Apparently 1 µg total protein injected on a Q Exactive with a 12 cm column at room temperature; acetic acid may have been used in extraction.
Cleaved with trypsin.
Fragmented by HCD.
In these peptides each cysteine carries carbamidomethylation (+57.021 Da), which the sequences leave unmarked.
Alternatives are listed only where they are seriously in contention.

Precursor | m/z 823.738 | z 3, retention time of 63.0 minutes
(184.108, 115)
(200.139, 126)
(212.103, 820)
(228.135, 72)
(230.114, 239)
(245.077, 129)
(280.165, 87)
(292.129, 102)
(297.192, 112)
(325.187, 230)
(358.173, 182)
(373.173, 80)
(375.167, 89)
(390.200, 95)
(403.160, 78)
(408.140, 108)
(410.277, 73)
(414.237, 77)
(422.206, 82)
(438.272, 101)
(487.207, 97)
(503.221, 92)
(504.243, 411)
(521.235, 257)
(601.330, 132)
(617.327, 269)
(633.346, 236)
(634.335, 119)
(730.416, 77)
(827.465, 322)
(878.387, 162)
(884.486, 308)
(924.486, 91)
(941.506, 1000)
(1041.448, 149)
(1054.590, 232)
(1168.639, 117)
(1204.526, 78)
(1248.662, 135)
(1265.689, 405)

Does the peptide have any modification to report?
No reportable modification.

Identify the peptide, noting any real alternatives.
TQQYIDEYYPNIGGPLLNQDK
Reliability: near certain
Runners-up: none found

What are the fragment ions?
y3 = 390.200 | y4 = 504.243 | y5 = 617.327 | y6 = 730.416 | y7 = 827.465 | y7^2+ = 414.237 | y8 = 884.486 | y9 = 941.506 | y10 = 1054.590 | y11 = 1168.639 | y12 = 1265.689 | y12^2+ = 633.346 | b2 = 230.114 | b3 = 358.173 | b4 = 521.235 | b7 = 878.387 | b8 = 1041.448 | b9 = 1204.526 | y3-NH3 = 373.173 | y9-NH3 = 924.486 | y12-NH3 = 1248.662 | b2-H2O = 212.103 | b4-H2O = 503.221 | int(NI-CO) = 200.139 | int(NI) = 228.135 | int(DE) = 245.077 | int(QY) = 292.129 | int(PNI) = 325.187 | int(YPN) = 375.167 | int(DEY) = 408.140 | int(PLLN) = 438.272

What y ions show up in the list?
y3, y4, y5, y6, y7, y8, y9, y10, y11 and y12.

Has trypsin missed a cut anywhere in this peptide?
The peptide contains none.

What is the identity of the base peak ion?
The annotation at m/z 941.506 is y9, which stands for the last 9 residues (GGPLLNQDK), charge 1+.

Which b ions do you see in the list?
b2, b3, b4, b7, b8 and b9.